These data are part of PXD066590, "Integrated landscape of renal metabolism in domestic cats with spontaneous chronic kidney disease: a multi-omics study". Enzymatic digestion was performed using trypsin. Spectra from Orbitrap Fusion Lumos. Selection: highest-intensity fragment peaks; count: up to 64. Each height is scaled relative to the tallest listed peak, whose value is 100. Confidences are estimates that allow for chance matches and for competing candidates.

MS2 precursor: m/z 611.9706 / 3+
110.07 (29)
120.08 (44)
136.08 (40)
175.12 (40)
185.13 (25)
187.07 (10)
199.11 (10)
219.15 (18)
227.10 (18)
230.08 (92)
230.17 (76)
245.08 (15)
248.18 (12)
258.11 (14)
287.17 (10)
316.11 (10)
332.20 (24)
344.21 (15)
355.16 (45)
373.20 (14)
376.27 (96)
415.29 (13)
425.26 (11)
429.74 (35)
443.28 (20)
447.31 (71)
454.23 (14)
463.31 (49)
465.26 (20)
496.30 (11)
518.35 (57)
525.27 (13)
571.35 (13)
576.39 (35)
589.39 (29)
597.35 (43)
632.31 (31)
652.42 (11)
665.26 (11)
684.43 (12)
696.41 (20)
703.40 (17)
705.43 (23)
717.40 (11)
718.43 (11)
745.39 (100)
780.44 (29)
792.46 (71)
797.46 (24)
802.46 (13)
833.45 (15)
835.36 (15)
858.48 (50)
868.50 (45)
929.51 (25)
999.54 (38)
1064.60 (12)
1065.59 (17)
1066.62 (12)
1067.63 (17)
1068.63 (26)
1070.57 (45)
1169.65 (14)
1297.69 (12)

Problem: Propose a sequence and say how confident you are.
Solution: {"YM[Oxidation]PEQVAMATVTALHR": "90%", "YMP[Oxidation]EQVAMATVTALHR": "10%"}
Localization is not certain.

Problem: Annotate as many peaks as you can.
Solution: y1 at 175.12; y3 at 425.26; y4 at 496.30; y5 at 597.35; y6 at 696.41; y7 at 797.46; y8 at 868.50; y9 at 999.54; y10 at 1070.57; y11 at 1169.65; y12 at 1297.69; b5 at 665.26; b7 at 835.36; y7-17 at 780.44; internal-PEQ at 355.16; internal-PEQV at 454.23; internal-PEQVA at 525.27; H immonium at 110.07; Y immonium at 136.08

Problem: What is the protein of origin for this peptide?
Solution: Fructose-bisphosphate aldolase (ALDOB, A0ABI7WN22), residues 272 to 287.

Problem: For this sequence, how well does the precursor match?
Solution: From the calculated m/z, 611.9711, an error of -0.7 ppm follows.